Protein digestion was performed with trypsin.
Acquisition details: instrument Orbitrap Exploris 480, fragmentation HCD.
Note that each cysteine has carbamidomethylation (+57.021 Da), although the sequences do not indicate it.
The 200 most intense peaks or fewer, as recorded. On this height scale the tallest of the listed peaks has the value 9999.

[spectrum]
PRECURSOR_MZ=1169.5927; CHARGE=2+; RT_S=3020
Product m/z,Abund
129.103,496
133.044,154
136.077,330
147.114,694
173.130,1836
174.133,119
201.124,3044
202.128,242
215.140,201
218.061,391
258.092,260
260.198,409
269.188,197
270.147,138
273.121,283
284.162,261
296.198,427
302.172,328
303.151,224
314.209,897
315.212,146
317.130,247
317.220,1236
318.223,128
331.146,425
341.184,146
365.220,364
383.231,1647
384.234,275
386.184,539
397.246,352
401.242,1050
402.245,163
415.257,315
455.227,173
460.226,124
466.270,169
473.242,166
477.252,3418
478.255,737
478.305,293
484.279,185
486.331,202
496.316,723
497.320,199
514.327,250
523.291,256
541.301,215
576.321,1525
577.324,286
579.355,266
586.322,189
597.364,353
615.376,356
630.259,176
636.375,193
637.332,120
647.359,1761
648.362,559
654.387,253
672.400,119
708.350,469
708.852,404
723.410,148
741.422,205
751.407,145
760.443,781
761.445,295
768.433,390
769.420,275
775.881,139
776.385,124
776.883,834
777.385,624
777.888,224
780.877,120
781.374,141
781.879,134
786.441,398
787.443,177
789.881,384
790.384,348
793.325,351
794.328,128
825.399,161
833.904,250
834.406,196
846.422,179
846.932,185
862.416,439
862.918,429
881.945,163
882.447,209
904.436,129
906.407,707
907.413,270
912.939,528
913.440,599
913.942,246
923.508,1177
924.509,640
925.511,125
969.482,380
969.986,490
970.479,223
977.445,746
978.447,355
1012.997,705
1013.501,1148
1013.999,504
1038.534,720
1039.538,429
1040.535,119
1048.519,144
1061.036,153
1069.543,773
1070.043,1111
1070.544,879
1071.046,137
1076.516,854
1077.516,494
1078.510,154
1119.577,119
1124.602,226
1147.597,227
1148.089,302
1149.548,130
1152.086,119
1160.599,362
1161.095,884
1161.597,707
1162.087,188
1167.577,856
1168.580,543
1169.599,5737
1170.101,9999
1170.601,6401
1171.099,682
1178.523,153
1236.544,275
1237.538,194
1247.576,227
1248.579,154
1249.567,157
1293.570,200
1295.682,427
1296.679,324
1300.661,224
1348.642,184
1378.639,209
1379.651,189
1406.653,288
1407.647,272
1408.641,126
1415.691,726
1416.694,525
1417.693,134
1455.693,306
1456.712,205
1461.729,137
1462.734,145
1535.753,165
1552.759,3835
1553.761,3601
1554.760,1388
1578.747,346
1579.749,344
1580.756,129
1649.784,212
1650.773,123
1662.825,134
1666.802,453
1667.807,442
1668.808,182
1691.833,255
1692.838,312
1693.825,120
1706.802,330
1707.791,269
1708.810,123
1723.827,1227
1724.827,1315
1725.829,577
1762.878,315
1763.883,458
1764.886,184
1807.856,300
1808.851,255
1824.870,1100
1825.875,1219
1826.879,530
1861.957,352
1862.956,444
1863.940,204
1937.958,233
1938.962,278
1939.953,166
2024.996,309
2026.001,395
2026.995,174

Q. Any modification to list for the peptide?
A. No, there is none to report.

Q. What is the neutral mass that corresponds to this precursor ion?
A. The expression (m/z − 1.00728) × 2 evaluates to 2337.171 Da.

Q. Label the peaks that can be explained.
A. 147.114 is y1, 260.198 is y2, 317.220 is y3, 477.252 is y4, 576.321 is y5, 647.359 is y6, 760.443 is y7, 923.508 is y8, 1038.534 is y9, 1167.577 is y10, 1295.682 is y11, 1455.693 is y12, 1552.759 is y13, 776.883 is y13(2+), 1666.802 is y14, 833.904 is y14(2+), 1723.827 is y15, 862.416 is y15(2+), 1824.870 is y16, 912.939 is y16(2+), 1937.958 is y17, 969.482 is y17(2+), 2024.996 is y18, 1012.997 is y18(2+), 1069.543 is y19(2+), 201.124 is b2, 314.209 is b3, 401.242 is b4, 514.327 is b5, 615.376 is b6, 672.400 is b7, 786.441 is b8, 1300.661 is b12, 1415.691 is b13, 708.350 is b13(2+), 1578.747 is b14, 789.881 is b14(2+), 1691.833 is b15, 846.422 is b15(2+), 1762.878 is b16, 881.945 is b16(2+), 1861.957 is b17, 129.103 is y1-H2O, 460.226 is y4-NH3, 1649.784 is y14-NH3, 825.399 is y14-NH3(2+), 1706.802 is y15-NH3, 1807.856 is y16-NH3, 1061.036 is y19-NH3(2+), 296.198 is b3-H2O, 383.231 is b4-H2O, 496.316 is b5-H2O, 597.364 is b6-H2O, 654.387 is b7-H2O, 768.433 is b8-H2O, 769.420 is b8-NH3, 780.877 is b14-H2O(2+), 781.374 is b14-NH3(2+), 173.130 is a2, 486.331 is a5, 1160.599 is precursor-H2O(2+), 1161.095 is precursor-NH3(2+), 1169.599 is precursor(2+), 215.140 is internal-LT, 218.061 is internal-CG, 258.092 is internal-PC, 273.121 is internal-TGN, 284.162 is internal-SLT-H2O, 302.172 is internal-SLT, 317.130 is internal-VCG, 331.146 is internal-AVC, 415.257 is internal-LSLT, 630.259 is internal-PCKED, 793.325 is internal-PCKEDY, 133.044 is imm C(cam), 136.077 is imm Y, 174.133 is a2 isotope, 202.128 is b2 isotope, 315.212 is b3 isotope, 318.223 is y3 isotope, 384.234 is b4-H2O isotope, 402.245 is b4 isotope, 478.255 is y4 isotope, 497.320 is b5-H2O isotope, 577.324 is y5 isotope, 648.362 is y6 isotope, 708.852 is b13(2+) isotope, 761.445 is y7 isotope, 777.385 is y13(2+) isotope, 777.888 is y13(2+) 2nd isotope, 781.879 is b14-NH3(2+) isotope, 787.443 is b8 isotope, 790.384 is b14(2+) isotope, 794.328 is internal-PCKEDY isotope, 834.406 is y14(2+) isotope, 862.918 is y15(2+) isotope, 882.447 is b16(2+) isotope, 913.440 is y16(2+) isotope, 913.942 is y16(2+) 2nd isotope, 924.509 is y8 isotope, 925.511 is y8 2nd isotope, 969.986 is y17(2+) isotope, 970.479 is y17(2+) 2nd isotope, 1013.501 is y18(2+) isotope, 1013.999 is y18(2+) 2nd isotope, 1039.538 is y9 isotope, 1040.535 is y9 2nd isotope, 1070.043 is y19(2+) isotope, 1070.544 is y19(2+) 2nd isotope, 1071.046 is y19(2+) 3rd isotope, 1161.597 is precursor-NH3(2+) isotope, 1168.580 is y10 isotope, 1170.101 is precursor(2+) isotope, 1170.601 is precursor(2+) 2nd isotope, 1171.099 is precursor(2+) 3rd isotope, 1296.679 is y11 isotope, 1416.694 is b13 isotope, 1417.693 is b13 2nd isotope, 1553.761 is y13 isotope, 1554.760 is y13 2nd isotope, 1579.749 is b14 isotope, 1580.756 is b14 2nd isotope, 1667.807 is y14 isotope, 1668.808 is y14 2nd isotope, 1692.838 is b15 isotope, 1724.827 is y15 isotope, 1725.829 is y15 2nd isotope, 1763.883 is b16 isotope, 1764.886 is b16 2nd isotope, 1808.851 is y16-NH3 isotope, 1825.875 is y16 isotope, 1826.879 is y16 2nd isotope, 1862.956 is b17 isotope, 1938.962 is y17 isotope, 1939.953 is y17 2nd isotope, 2026.001 is y18 isotope, 2026.995 is y18 2nd isotope

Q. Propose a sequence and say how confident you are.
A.
  TVLSLTGNPCKEDYLAVCGLK | near certain

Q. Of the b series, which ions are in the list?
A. b2, b3, b4, b5, b6, b7, b8, b12, b13, b14, b15, b16 and b17.

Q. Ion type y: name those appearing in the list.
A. y1, y2, y3, y4, y5, y6, y7, y8, y9, y10, y11, y12, y13, y14, y15, y16, y17, y18 and y19.

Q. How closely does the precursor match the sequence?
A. The m/z should be 1169.5927 in theory, so the error is 0.0 ppm.